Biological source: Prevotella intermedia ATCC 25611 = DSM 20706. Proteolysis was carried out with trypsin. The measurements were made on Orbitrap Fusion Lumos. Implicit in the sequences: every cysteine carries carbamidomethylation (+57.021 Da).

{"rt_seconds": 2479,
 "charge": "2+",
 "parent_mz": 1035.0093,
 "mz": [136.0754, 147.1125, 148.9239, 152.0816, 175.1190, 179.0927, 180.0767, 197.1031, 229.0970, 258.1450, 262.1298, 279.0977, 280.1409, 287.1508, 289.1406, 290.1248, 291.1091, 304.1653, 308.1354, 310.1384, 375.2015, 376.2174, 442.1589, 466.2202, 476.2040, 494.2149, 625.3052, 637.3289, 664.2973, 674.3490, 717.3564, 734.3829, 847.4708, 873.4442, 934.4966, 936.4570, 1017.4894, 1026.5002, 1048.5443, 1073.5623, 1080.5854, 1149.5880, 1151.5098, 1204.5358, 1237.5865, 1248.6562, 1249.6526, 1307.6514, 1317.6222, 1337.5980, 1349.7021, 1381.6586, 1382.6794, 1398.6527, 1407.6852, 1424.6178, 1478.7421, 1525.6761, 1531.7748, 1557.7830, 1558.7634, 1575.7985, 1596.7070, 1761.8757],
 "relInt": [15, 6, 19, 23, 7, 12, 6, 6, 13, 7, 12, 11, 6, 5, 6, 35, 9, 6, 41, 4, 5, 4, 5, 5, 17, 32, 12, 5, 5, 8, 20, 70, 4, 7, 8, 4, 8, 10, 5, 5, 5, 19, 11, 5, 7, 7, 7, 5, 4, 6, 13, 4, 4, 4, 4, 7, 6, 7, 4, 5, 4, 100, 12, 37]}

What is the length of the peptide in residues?
The peptide has 17 residues.

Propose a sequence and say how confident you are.
(+42.01)-HQWPETVTNSIPPYTTR
Probability correct: 0.90

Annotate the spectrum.
- immonium Y, 136.0754
- a1, 152.0816
- y1, 175.1190
- b1, 180.0767
- a2, 280.1409
- b2-H2O, 290.1248
- b2-NH3, 291.1091
- b2, 308.1354
- a3, 466.2202
- b3-H2O, 476.2040
- b3, 494.2149
- y5, 637.3289
- y6-NH3, 717.3564
- y6, 734.3829
- y7, 847.4708
- y8, 934.4966
- prec-NH3^2, 1026.5002
- y9, 1048.5443
- y10, 1149.5880
- b10-H2O, 1204.5358
- y11, 1248.6562
- y11 M+1, 1249.6526
- b11-H2O, 1317.6222
- y12, 1349.7021
- y13, 1478.7421
- y14-H2O, 1557.7830
- y14-NH3, 1558.7634
- y14, 1575.7985
- y15, 1761.8757

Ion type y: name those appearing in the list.
y1, y5, y6, y7, y8, y9, y10, y11, y12, y13, y14 and y15.

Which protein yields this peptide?
Trypsin (D2S45_05970, A0A3R7WHD5), residues 186 to 202; number of other genes with the same peptide: 8.

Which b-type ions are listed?
b1, b2 and b3.

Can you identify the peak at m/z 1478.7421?
m/z 1478.7421 is identified as y13, representing the last 13 residues (ETVTNSIPPYTTR), charge 1+.